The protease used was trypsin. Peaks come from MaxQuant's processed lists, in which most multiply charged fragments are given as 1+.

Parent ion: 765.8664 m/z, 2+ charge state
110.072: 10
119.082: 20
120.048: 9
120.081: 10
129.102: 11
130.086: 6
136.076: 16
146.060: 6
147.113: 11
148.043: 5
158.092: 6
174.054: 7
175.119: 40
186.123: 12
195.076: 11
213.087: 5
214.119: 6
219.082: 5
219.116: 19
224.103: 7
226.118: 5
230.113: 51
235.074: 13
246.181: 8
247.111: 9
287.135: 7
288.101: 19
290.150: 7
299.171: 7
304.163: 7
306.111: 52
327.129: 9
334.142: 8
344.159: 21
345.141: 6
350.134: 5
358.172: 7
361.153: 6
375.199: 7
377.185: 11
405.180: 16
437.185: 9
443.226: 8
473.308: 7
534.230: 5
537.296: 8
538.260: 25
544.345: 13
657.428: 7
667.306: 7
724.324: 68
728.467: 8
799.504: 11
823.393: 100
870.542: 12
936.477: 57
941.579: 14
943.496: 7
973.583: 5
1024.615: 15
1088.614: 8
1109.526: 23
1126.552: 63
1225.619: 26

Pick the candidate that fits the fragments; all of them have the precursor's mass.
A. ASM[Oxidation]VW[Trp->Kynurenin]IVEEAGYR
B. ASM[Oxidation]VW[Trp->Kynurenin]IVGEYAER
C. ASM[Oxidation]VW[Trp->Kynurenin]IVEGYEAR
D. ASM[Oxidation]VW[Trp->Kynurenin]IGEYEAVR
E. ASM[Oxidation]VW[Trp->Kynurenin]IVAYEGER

The answer is ASM[Oxidation]VW[Trp->Kynurenin]IVGEYAER, option B. b and y ions matched in the spectrum: 8 for A, 12 for B, 10 for C, 7 for D and 9 for E.

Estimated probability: 0.90
Peak labels: {"y1": 175.119, "y2": 304.163, "y3": 375.199, "y4": 538.260, "y5": 667.306, "y6": 724.324, "y7": 823.393, "y8": 936.477, "y9": 1126.552, "y10": 1225.619, "b3": 306.111, "b4": 405.180, "y1-NH3": 158.092, "y2-NH3": 287.135, "y3-NH3": 358.172, "y9-NH3": 1109.526, "b3-H2O": 288.101, "a4": 377.185, "internal-M[Oxidation]V-CO": 219.116, "internal-SM[Oxidation]": 235.074, "internal-M[Oxidation]V": 247.111, "internal-VW[Trp->Kynurenin]": 290.150, "internal-SM[Oxidation]V": 334.142, "internal-GEY": 350.134, "internal-M[Oxidation]VW[Trp->Kynurenin]": 437.185, "Imm-Y": 136.076}